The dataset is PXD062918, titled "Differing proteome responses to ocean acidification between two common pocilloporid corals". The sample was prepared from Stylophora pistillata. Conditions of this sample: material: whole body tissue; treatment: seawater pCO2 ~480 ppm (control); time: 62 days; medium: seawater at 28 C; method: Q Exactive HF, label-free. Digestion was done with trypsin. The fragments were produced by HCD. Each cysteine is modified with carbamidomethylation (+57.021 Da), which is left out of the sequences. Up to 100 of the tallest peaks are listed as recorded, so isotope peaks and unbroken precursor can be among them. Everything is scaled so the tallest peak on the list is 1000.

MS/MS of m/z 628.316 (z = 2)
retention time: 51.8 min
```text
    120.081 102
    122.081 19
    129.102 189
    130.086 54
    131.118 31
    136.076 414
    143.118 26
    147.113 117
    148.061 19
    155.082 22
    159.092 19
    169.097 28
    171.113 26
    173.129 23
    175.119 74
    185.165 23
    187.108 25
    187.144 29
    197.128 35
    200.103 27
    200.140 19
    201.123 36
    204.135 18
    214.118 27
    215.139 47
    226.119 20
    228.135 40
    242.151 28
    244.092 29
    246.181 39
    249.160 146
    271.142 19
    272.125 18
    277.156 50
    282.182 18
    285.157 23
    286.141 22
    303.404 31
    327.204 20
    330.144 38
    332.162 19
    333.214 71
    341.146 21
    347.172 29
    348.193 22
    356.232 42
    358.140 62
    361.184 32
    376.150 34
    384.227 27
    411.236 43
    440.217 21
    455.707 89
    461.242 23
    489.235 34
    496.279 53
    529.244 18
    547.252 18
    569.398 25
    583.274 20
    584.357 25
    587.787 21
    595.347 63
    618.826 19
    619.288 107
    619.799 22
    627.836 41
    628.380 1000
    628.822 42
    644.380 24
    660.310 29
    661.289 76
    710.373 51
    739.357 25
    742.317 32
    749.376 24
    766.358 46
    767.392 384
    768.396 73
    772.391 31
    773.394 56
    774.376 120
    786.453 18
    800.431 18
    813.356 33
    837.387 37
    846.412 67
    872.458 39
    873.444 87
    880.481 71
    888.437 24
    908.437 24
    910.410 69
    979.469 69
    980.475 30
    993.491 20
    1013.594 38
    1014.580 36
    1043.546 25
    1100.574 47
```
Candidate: [-17.0265]-QTYLGDVYSVK (prob. 0.99)
PTMs: cyclisation to pyroglutamate on the N-terminus | Theoretical neutral mass: 1254.6132 Da | Share of listed intensity explained: 34% | Bond coverage: 9 of 10 | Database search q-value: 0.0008 | Source protein: legumain (LGMN, A0A2B4RGP2) | Taxon: Stylophora pistillata | Observed mass: 1254.617 Da | Stretches of unproven order: Q1-T2
Interpreted peaks:
136.076  imm. Y
767.392  y7+
129.102  y1-H2O+
147.113  y1+
661.289  b6+
768.396  y7+ M+1
880.481  y8+
333.214  y3+
595.347  y5+
358.140  b3-H2O+
130.086  y1-NH3+
496.279  y4+
710.373  y6+
246.181  y2+
376.150  b3+
489.235  b4+
347.172  y6-NH3++
1043.546  y9+
749.376  y7-H2O+
461.242  a4+
286.141  internal-LGD
619.799  p-NH3++
272.125  internal-GDV
Further peaks fit a co-eluting peptide: GVGGLVINADGER (2+, m/z 628.84): y1+ 175.119, b3+ 214.118, b4+ 271.142, y3+ 361.184, b5+ 384.227, y5+ 547.252, y7+ 774.376, y8+ 873.444, y11+ 1100.574